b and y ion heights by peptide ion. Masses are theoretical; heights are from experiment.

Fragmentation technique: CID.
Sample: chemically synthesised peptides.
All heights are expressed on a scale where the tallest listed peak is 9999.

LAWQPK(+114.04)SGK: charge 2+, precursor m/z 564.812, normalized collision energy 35
• 185.128 → 400 = b2
• 204.134 → 300 = y2
• 291.166 → 600 = y3
• 315.682 → 400 = y5 2+
• 371.208 → 1500 = b3
• 472.751 → 9701 = y7 2+
• 491.759 → 200 = b8 2+
• 499.266 → 2600 = b4
• 508.270 → 1700 = y8 2+
• 533.304 → 1300 = y4
• 630.357 → 9999 = y5
• 758.416 → 1700 = y6
• 838.457 → 400 = b6
• 925.489 → 200 = b7
• 944.495 → 1200 = y7
• 982.510 → 300 = b8

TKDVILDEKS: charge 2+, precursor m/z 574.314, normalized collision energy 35
• 230.150 → 1999 = b2
• 234.145 → 800 = y2
• 296.153 → 100 = y5 2+
• 345.177 → 3999 = b3
• 363.187 → 4599 = y3
• 402.229 → 100 = y7 2+
• 444.245 → 2700 = b4
• 457.745 → 500 = b8 2+
• 459.743 → 800 = y8 2+
• 478.214 → 3200 = y4
• 521.793 → 5000 = b9 2+
• 523.790 → 1100 = y9 2+
• 557.329 → 5497 = b5
• 591.298 → 3601 = y5
• 670.413 → 3601 = b6
• 704.383 → 4499 = y6
• 785.440 → 9799 = b7
• 803.451 → 2900 = y7
• 914.483 → 3601 = b8
• 918.478 → 9999 = y8
• 1042.578 → 300 = b9

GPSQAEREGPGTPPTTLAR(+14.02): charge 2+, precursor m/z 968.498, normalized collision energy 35
• 370.172 → 100 = b4
• 373.256 → 200 = y3
• 441.209 → 200 = b5
• 456.712 → 200 = b9 2+
• 464.267 → 100 = y9 2+
• 474.303 → 400 = y4
• 570.252 → 200 = b6
• 575.351 → 100 = y5
• 632.799 → 200 = b13 2+
• 672.404 → 500 = y6
• 681.326 → 200 = b14 2+
• 683.875 → 9999 = y13 2+
• 726.353 → 1999 = b7
• 748.397 → 600 = y14 2+
• 769.457 → 7499 = y7
• 782.374 → 300 = b16 2+
• 783.915 → 800 = y15 2+
• 838.916 → 1100 = b17 2+
• 847.945 → 900 = y16 2+
• 855.396 → 4899 = b8
• 870.504 → 800 = y8
• 874.434 → 300 = b18 2+
• 891.461 → 3601 = y17 2+
• 912.417 → 1800 = b9
• 927.526 → 900 = y9
• 939.987 → 1500 = y18 2+
• 1009.470 → 100 = b10
• 1024.579 → 2700 = y10
• 1066.491 → 1000 = b11
• 1081.600 → 7900 = y11
• 1167.539 → 6201 = b12
• 1210.643 → 3798 = y12
• 1264.592 → 300 = b13
• 1366.744 → 200 = y13
• 1462.692 → 200 = b15
• 1563.740 → 200 = b16
• 1676.824 → 200 = b17
• 1747.861 → 4299 = b18

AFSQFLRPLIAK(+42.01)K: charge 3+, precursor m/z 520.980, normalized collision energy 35
• 219.113 → 1400 = b2
• 306.145 → 300 = b3
• 356.242 → 700 = y6 2+
• 388.255 → 200 = y3
• 425.732 → 2300 = b7 2+
• 434.203 → 1999 = b4
• 474.259 → 100 = b8 2+
• 490.834 → 2099 = y8 2+
• 501.340 → 300 = y4
• 530.801 → 200 = b9 2+
• 564.369 → 1600 = y9 2+
• 581.272 → 300 = b5
• 587.343 → 100 = b10 2+
• 614.424 → 100 = y5
• 628.398 → 1100 = y10 2+
• 671.914 → 9999 = y11 2+
• 694.356 → 600 = b6
• 711.476 → 2600 = y6
• 745.448 → 300 = y12 2+
• 850.457 → 300 = b7

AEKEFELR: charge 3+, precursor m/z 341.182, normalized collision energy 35
• 144.605 → 100 = y2 2+
• 175.119 → 500 = y1
• 201.087 → 2300 = b2
• 229.616 → 200 = b4 2+
• 282.661 → 700 = y4 2+
• 288.203 → 4499 = y2
• 303.150 → 1000 = b5 2+
• 329.182 → 2199 = b3
• 367.671 → 1100 = b6 2+
• 411.229 → 9999 = y6 2+
• 417.246 → 1999 = y3
• 424.213 → 100 = b7 2+
• 458.225 → 700 = b4
• 475.751 → 4899 = y7 2+
• 564.314 → 300 = y4
• 605.293 → 300 = b5
• 693.357 → 400 = y5

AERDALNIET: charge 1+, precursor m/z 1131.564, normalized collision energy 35
• 357.188 → 400 = b3
• 472.215 → 2500 = b4
• 543.252 → 400 = b5
• 656.336 → 600 = b6
• 770.379 → 1800 = b7
• 883.463 → 1400 = b8
• 931.484 → 5698 = y8
• 1012.506 → 9999 = b9
• 1060.527 → 200 = y9

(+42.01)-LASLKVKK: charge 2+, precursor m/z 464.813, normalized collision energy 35
• 147.113 → 2300 = y1
• 227.139 → 1899 = b2
• 275.208 → 1000 = y2
• 308.231 → 100 = y5 2+
• 314.171 → 1400 = b3
• 351.747 → 2800 = y6 2+
• 374.276 → 1700 = y3
• 387.266 → 7699 = y7 2+
• 391.760 → 300 = b7 2+
• 427.255 → 1300 = b4
• 502.371 → 3000 = y4
• 555.350 → 700 = b5
• 615.455 → 2400 = y5
• 654.419 → 8300 = b6
• 702.487 → 5200 = y6
• 773.524 → 5497 = y7
• 782.513 → 9999 = b7

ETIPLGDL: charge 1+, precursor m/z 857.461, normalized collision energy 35
• 417.234 → 100 = y4
• 514.287 → 9999 = y5
• 554.318 → 200 = b5
• 611.340 → 300 = b6
• 627.371 → 600 = y6
• 726.367 → 700 = b7

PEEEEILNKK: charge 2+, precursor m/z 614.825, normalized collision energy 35
• 227.103 → 3200 = b2
• 275.208 → 800 = y2
• 356.145 → 3601 = b3
• 372.734 → 900 = y6 2+
• 389.251 → 2500 = y3
• 437.256 → 300 = y7 2+
• 485.188 → 3300 = b4
• 501.777 → 1600 = y8 2+
• 502.335 → 4699 = y4
• 541.772 → 600 = b9 2+
• 566.298 → 4499 = y9 2+
• 727.314 → 4199 = b6
• 744.461 → 4199 = y6
• 840.399 → 1999 = b7
• 873.504 → 3999 = y7
• 954.441 → 1600 = b8
• 1002.547 → 9999 = y8
• 1082.536 → 1800 = b9
• 1131.589 → 2400 = y9

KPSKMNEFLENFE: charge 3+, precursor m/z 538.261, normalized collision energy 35
• 295.129 → 500 = y2
• 409.172 → 200 = y3
• 481.742 → 200 = b8 2+
• 602.805 → 1000 = b10 2+
• 651.298 → 100 = y5
• 659.827 → 3899 = b11 2+
• 733.361 → 9999 = b12 2+
• 927.409 → 200 = y7

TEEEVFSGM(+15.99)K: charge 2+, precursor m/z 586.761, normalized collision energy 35
• 231.098 → 2600 = b2
• 294.148 → 200 = y2
• 351.170 → 1200 = y3
• 360.140 → 1200 = b3
• 438.202 → 2900 = y4
• 471.715 → 1700 = y8 2+
• 489.183 → 1600 = b4
• 536.237 → 400 = y9 2+
• 684.339 → 2700 = y6
• 735.320 → 1300 = b6
• 813.381 → 2500 = y7
• 822.352 → 500 = b7
• 879.373 → 200 = b8
• 942.424 → 9999 = y8
• 1026.408 → 1100 = b9
• 1071.466 → 200 = y9

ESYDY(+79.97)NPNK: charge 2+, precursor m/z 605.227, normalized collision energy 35
• 217.082 → 300 = b2
• 261.156 → 500 = y2
• 358.208 → 6699 = y3
• 380.145 → 200 = b3
• 415.658 → 300 = y6 2+
• 472.251 → 9999 = y4
• 495.172 → 600 = b4
• 497.189 → 9301 = y7 2+
• 540.705 → 800 = y8 2+
• 715.281 → 5600 = y5
• 738.202 → 600 = b5
• 830.308 → 7099 = y6
• 852.245 → 700 = b6
• 949.298 → 300 = b7
• 993.371 → 1800 = y7
• 1063.340 → 300 = b8